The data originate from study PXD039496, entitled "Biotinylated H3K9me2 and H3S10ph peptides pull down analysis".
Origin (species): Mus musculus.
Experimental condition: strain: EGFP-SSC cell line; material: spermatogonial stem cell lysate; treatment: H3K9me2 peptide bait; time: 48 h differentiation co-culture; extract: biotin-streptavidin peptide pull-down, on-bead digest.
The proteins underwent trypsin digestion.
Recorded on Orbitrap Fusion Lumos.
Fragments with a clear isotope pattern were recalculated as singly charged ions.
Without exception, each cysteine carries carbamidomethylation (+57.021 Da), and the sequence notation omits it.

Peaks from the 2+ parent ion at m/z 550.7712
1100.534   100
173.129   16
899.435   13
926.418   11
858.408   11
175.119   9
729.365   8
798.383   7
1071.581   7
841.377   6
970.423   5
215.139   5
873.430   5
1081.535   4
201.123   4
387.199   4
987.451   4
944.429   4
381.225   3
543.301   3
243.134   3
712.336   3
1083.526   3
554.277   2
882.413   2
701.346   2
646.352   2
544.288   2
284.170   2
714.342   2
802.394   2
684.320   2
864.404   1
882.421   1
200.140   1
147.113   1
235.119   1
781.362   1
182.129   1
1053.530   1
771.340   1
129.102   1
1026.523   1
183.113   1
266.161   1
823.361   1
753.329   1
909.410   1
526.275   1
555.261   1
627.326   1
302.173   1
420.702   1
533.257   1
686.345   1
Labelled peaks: 175.119 = y1 | 215.139 = a2 | 243.134 = b2 | 387.199 = y3 | 420.702 = y7-H2O 2+ | 526.275 = y4-NH3 | 543.301 = y4 | 686.345 = a6 | 712.336 = y6-NH3 | 714.342 = b6 | 729.365 = y6 | 841.377 = y7-NH3 | 858.408 = y7 | 926.418 = b8 | 970.423 = y8-NH3 | 987.451 = y8 | 1100.534 = precursor
First choice: IEEGERPDR (prob. 99%)
Theoretical neutral mass: 1099.5258 Da | Mass error: +1.9 ppm | Explained intensity: 63% | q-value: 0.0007 | From protein: Putative helicase MOV-10 (Mov10, P23249) | Taxon: Mus musculus | Precursor neutral mass: 1099.528 Da